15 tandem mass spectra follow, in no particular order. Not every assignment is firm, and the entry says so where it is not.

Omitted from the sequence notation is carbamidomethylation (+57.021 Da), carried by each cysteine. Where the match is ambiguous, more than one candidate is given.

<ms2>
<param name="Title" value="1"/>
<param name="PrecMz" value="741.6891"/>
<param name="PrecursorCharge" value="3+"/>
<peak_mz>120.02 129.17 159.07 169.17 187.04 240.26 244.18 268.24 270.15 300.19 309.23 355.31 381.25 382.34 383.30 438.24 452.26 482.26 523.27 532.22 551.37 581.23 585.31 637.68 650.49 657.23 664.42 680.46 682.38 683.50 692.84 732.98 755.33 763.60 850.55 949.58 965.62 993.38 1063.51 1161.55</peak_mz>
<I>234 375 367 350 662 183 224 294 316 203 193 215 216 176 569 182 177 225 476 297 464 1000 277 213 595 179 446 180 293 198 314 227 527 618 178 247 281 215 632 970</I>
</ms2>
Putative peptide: SVLPTAIPAVLPAAS(+79.97)PCSS(+79.97)PK 0.75 / SVLPTAIPAVLPAAS(+79.97)PCS(+79.97)SPK 0.20
Protein: Serine/threonine-protein kinase D3 (PRKD3, O94806) | Neutral mass: 2222.045 Da
Peak annotations, assuming the first:
129.17	y1-H2O
159.07	a2
169.17	b2-H2O
187.04	b2
244.18	y2
300.19	b3
532.22	y10-H3PO4(2+) or b11(2+)
551.37	b6-H2O
581.23	y10(2+)
637.68	y11(2+)
657.23	y6-H3PO4
664.42	b7-H2O
682.38	b7
755.33	y6
850.55	b9
949.58	b10
993.38	y8
1161.55	y10

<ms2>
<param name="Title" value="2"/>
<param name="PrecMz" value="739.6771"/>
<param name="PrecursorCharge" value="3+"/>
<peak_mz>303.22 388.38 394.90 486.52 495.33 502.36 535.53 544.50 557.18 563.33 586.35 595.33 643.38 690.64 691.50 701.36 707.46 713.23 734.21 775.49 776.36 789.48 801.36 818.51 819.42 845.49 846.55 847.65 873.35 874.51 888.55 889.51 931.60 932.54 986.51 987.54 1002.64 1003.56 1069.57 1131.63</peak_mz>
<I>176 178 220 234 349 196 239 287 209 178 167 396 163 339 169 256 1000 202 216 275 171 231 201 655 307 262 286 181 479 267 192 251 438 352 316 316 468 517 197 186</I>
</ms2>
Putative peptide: RSYSS(+79.97)PDITQAIQEEEKR 0.70 / RSYS(+79.97)SPDITQAIQEEEKR 0.20 / RS(+79.97)YSSPDITQAIQEEEKR 0.10
Protein: Ubiquitin carboxyl-terminal hydrolase 8 (USP8, P40818) | Neutral mass: 2216.009 Da
Peak annotations, assuming the first:
303.22	y2
388.38	b7-H3PO4(2+)
495.33	b9-H3PO4(2+)
535.53	b9-H2O(2+)
544.50	b9(2+)
563.33	b5-H3PO4
707.46	prec-H3PO4(3+)
775.49	b7-H3PO4
776.36	b7-H3PO4+i
818.51	y6
819.42	y6+i
873.35	b7
874.51	b7+i
888.55	b8-H3PO4
931.60	y7
986.51	b8
1002.64	y8
1069.57	b9-H2O

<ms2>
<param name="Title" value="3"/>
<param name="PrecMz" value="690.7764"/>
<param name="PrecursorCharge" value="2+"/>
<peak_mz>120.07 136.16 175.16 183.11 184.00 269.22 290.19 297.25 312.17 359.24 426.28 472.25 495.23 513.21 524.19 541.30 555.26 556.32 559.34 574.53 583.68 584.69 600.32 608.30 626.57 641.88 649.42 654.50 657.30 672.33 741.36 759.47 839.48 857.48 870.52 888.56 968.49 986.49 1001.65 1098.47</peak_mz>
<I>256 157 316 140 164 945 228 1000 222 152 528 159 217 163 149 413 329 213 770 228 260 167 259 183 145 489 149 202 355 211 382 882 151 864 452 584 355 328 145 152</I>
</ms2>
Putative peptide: NS(+79.97)LESISS(+79.97)IDR 0.80 / NS(+79.97)LESIS(+79.97)SIDR 0.15
Protein: Protein scribble homolog (SCRIB, Q14160) | Neutral mass: 1379.538 Da
Peak annotations, assuming the first:
175.16	y1
184.00	b2-H3PO4
290.19	y2
297.25	b3-H3PO4
426.28	b4-H3PO4
472.25	y4-H3PO4
513.21	b5-H3PO4
524.19	b4
559.34	y5-H3PO4
641.88	prec-H3PO4(2+)
657.30	y5
672.33	y6-H3PO4
759.47	y7-H3PO4
839.48	y7-H2O
857.48	y7
888.56	y8-H3PO4
986.49	y8
1001.65	y9-H3PO4

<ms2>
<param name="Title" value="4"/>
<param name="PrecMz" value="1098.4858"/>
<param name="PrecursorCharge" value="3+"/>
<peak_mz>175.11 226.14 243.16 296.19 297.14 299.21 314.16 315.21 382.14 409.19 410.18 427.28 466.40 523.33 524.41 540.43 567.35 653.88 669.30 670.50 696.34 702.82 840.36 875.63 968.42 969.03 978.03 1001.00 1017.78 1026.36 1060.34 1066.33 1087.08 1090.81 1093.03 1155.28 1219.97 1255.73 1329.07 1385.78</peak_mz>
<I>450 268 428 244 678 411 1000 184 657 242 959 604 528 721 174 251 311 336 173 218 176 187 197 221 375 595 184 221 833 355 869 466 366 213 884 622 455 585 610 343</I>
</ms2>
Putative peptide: QNALLFAEEEDGEAGAEDKRS(+79.97)QEETPGHR 0.90 / QNALLFAEEEDGEAGAEDKRSQEET(+79.97)PGHR 0.05
Theoretical neutral mass: 3292.4270 Da | Error: +2.6 ppm | Backbone bonds with an ion: 9 of 28 | Protein: Neurosecretory protein VGF (VGF, O15240) | Neutral mass: 3292.436 Da
Peak annotations, assuming the first:
175.11	y1
226.14	b2-NH3
243.16	b2
296.19	b3-H2O
297.14	b3-NH3
314.16	b3
409.19	b4-H2O
427.28	b4
466.40	y4
523.33	b5-NH3
524.41	b5-NH3+i
540.43	b5
567.35	y5
653.88	y11-H3PO4(2+) or y17-H2O(3+)
669.30	b6-H2O
670.50	b6-NH3
696.34	y6
702.82	y11(2+)
875.63	y16-H3PO4(2+)
1017.78	y18(2+) or y27(3+)
1090.81	y20-H3PO4(2+)
1155.28	y21-H3PO4(2+)

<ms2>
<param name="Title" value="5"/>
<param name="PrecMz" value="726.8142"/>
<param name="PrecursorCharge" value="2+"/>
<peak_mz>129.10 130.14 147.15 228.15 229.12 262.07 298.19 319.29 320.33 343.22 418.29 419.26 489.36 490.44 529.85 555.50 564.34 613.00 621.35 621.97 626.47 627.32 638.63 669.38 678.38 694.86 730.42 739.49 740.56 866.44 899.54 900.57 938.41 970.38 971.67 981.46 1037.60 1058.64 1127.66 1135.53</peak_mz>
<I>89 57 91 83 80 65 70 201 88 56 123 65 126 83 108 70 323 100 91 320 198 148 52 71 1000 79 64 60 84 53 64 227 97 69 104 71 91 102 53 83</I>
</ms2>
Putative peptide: LDS(+79.97)SACLHAVGDK 0.65 / LDSS(+79.97)ACLHAVGDK 0.35
Protein: Glutamine--fructose-6-phosphate aminotransferase [isomerizing] 2 (GFPT2, O94808) | Neutral mass: 1451.614 Da
Peak annotations, assuming the first:
129.10	y1-H2O
147.15	y1
262.07	y2
298.19	b3-H3PO4
319.29	y3
418.29	y4
489.36	y5
613.00	y11(2+)
621.35	y12-H3PO4(2+)
626.47	y6
739.49	y7
866.44	b8-H3PO4
899.54	y8

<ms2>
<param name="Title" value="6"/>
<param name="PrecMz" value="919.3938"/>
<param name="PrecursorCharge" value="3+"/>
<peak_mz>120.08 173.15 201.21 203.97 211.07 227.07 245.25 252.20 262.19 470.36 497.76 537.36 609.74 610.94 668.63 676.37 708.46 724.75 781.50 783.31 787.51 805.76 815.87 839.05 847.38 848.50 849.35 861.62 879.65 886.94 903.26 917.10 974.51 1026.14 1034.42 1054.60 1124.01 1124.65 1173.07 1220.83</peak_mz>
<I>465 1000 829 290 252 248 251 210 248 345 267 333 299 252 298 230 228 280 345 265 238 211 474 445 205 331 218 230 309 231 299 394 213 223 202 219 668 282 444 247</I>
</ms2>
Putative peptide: SLLDS(+79.97)DDSS(+79.97)DLLDFALSASRPESR 0.65 / SLLDS(+79.97)DDS(+79.97)SDLLDFALSASRPESR 0.30
Protein: Transcription factor Gibbin (AHDC1, Q5TGY3) | Neutral mass: 2755.160 Da
Peak annotations, assuming the first:
120.08	immonium F
173.15	a2
201.21	b2
262.19	y2
537.36	y10(2+)
668.63	y12(2+)
724.75	y13(2+)
781.50	y14(2+)
839.05	y15(2+)
886.94	prec-H3PO4(3+)
917.10	y17-H3PO4(2+)
974.51	y18-H3PO4(2+)
1173.07	y21-H3PO4(2+)
1220.83	y11

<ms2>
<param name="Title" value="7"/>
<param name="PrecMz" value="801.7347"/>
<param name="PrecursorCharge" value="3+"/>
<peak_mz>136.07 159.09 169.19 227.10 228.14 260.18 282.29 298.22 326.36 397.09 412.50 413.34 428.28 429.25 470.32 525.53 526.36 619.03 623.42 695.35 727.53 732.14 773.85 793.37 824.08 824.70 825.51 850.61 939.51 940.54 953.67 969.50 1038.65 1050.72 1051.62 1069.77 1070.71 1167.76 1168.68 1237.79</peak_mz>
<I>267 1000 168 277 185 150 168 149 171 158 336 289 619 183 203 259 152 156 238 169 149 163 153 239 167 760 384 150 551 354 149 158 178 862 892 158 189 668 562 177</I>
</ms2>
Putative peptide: no peptide assigned
Neutral mass: 2402.182 Da

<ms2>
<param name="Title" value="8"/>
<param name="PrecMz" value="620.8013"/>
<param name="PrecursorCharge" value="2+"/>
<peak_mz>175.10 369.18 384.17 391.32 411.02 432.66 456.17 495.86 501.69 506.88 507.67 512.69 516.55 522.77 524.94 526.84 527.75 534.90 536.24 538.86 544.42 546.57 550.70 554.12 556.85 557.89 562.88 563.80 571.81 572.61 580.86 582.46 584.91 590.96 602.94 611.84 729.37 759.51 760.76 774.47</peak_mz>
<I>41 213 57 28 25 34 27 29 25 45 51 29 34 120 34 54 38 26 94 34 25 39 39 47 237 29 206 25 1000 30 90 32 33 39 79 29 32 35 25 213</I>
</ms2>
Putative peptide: VQRPHSS(+79.97)PPR 0.90 / VQRPHS(+79.97)SPPR 0.10
Theoretical neutral mass: 1239.5874 Da | Error: +0.5 ppm | Backbone bonds with an ion: 4 of 9 | Protein: T-complex protein 11-like protein 1 (TCP11L1, Q9NUJ3) | Neutral mass: 1239.588 Da
Peak annotations, assuming the first:
175.10	y1
369.18	y3
384.17	b3
522.77	y9-H3PO4(2+)
536.24	y4
571.81	prec-H3PO4(2+)
759.51	y7-H3PO4
774.47	b7-H3PO4

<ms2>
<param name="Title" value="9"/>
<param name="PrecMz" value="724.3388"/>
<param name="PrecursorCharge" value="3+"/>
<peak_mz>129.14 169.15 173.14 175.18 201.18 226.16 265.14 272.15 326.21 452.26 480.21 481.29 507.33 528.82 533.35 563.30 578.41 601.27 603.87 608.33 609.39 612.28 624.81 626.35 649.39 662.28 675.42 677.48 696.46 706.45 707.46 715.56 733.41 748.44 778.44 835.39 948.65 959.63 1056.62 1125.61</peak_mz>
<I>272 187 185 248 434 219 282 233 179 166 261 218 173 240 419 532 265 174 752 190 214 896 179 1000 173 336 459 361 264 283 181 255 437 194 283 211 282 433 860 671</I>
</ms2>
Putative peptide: unknown
Neutral mass: 2169.995 Da

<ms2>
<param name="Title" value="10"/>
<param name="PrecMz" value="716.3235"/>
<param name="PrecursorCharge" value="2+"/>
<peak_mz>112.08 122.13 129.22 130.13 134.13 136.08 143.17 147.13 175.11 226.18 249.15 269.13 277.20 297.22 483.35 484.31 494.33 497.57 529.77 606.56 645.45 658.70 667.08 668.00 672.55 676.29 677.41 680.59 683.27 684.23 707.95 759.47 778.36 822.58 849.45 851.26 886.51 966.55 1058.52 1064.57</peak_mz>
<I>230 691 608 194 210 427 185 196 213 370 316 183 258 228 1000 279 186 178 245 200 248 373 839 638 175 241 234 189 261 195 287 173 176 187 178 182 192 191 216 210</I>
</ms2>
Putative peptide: GPAAASGAAGGT(+79.97)PPGGR 0.99
Theoretical neutral mass: 1430.6304 Da | Error: +1.5 ppm | Backbone bonds with an ion: 7 of 16 | Protein: Multiple C2 and transmembrane domain-containing protein 1 (MCTP1, Q6DN14) | Neutral mass: 1430.632 Da
Peak annotations:
175.11	y1
226.18	b3
269.13	a4
297.22	b4
483.35	y5
494.33	b7-H2O
667.08	prec-H3PO4(2+)
778.36	y8
822.58	y10-H3PO4
849.45	y9
966.55	y12-H3PO4
1064.57	y12

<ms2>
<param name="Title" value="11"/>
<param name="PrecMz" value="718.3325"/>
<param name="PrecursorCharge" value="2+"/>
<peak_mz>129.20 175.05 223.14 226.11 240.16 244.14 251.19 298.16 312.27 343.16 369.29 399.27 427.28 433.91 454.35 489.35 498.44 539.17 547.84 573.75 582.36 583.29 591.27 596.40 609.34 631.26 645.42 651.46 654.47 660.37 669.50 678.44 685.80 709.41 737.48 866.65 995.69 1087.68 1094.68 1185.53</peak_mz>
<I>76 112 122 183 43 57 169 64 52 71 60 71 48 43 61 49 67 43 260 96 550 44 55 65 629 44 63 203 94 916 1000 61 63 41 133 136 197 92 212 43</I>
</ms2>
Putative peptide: SSS(+79.97)VEEKPLSHR 0.80 / S(+79.97)SSVEEKPLSHR 0.10 / SS(+79.97)SVEEKPLSHR 0.10
Protein: Serine/threonine-protein phosphatase 2A regulatory subunit B'' subunit alpha (PPP2R3A, Q06190) | Neutral mass: 1434.650 Da
Peak annotations, assuming the first:
175.05	b2 or y1
244.14	b3-H3PO4
312.27	y2
343.16	b4-H3PO4
369.29	y6(2+)
399.27	y3
433.91	y7(2+)
489.35	y8-H2O(2+)
498.44	y8(2+)
547.84	y9(2+)
582.36	b11-H3PO4(2+) or y10-H3PO4(2+)
591.27	y5-H2O
609.34	y5
669.50	prec-H3PO4(2+)
709.41	prec-H2O(2+)
737.48	y6
866.65	y7
995.69	y8
1094.68	y9

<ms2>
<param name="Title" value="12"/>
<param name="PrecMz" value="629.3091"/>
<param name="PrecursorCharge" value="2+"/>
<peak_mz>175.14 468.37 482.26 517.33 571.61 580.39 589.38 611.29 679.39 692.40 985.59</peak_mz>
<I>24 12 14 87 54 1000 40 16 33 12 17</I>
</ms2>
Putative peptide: unknown
Neutral mass: 1256.604 Da

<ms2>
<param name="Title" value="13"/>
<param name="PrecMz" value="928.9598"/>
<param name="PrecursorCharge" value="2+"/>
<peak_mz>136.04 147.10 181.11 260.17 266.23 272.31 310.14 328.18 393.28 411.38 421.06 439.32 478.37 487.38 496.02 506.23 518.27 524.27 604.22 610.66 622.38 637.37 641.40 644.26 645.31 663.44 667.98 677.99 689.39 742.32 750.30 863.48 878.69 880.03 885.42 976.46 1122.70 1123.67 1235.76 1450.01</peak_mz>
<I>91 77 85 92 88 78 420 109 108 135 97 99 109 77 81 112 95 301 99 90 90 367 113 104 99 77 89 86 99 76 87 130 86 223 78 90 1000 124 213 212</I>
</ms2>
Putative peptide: T(+79.97)PETLLPFAEAEAFLK 0.95
Theoretical neutral mass: 1855.9009 Da | Error: +2.2 ppm | Backbone bonds with an ion: 7 of 15 | Protein: MAP7 domain-containing protein 1 (MAP7D1, Q3KQU3) | Neutral mass: 1855.905 Da
Peak annotations:
147.10	y1
181.11	b2-H3PO4
260.17	y2
310.14	b3-H3PO4
411.38	b4-H3PO4
478.37	y4
524.27	b5-H3PO4
604.22	b5-H2O
622.38	b5
637.37	b6-H3PO4
878.69	y8
880.03	prec-H3PO4(2+)
1122.70	y10
1123.67	y10+i
1235.76	y11
1450.01	y13

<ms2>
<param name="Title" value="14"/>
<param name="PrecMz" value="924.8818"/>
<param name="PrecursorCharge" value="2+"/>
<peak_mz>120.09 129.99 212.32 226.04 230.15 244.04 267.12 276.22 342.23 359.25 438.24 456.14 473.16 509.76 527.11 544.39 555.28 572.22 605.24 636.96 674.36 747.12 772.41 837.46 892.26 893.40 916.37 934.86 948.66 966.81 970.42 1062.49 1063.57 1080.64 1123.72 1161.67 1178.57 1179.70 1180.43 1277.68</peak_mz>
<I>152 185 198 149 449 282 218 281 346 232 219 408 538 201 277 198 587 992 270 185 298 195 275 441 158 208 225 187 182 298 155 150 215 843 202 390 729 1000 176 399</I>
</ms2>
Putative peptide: DNENVVNEYS(+79.97)SELEK 0.85 / DNENVVNEYSS(+79.97)ELEK 0.10
Theoretical neutral mass: 1847.7462 Da | Error: +1.5 ppm | Backbone bonds with an ion: 8 of 14 | Protein: Fibrinogen beta chain (FGB, P02675) | Neutral mass: 1847.749 Da
Peak annotations, assuming the first:
212.32	b2-H2O
230.15	b2
276.22	y2
342.23	b3-NH3
359.25	b3
456.14	b4-NH3
473.16	b4
544.39	a5
555.28	b5-NH3
572.22	b5
605.24	y5
674.36	y6-H3PO4
772.41	y6
837.46	y7-H3PO4
1080.64	y9-H3PO4
1178.57	y9
1179.70	y10-H3PO4
1277.68	y10

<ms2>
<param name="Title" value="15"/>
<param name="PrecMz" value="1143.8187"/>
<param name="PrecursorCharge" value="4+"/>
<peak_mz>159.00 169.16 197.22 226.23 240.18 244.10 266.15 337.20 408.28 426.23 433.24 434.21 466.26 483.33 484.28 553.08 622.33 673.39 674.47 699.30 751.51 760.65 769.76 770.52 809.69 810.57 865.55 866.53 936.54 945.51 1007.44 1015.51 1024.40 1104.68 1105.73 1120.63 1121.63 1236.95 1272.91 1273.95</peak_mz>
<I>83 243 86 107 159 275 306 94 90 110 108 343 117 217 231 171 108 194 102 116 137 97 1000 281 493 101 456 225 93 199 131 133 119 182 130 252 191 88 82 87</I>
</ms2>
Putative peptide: no confident match
Neutral mass: 4571.246 Da

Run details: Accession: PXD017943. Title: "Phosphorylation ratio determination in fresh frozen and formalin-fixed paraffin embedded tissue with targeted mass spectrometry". Sampled organism(s): Homo sapiens. The experiment used Orbitrap Fusion Lumos as its mass spectrometer. MS2 resolution: low (0.5 m/z tolerance).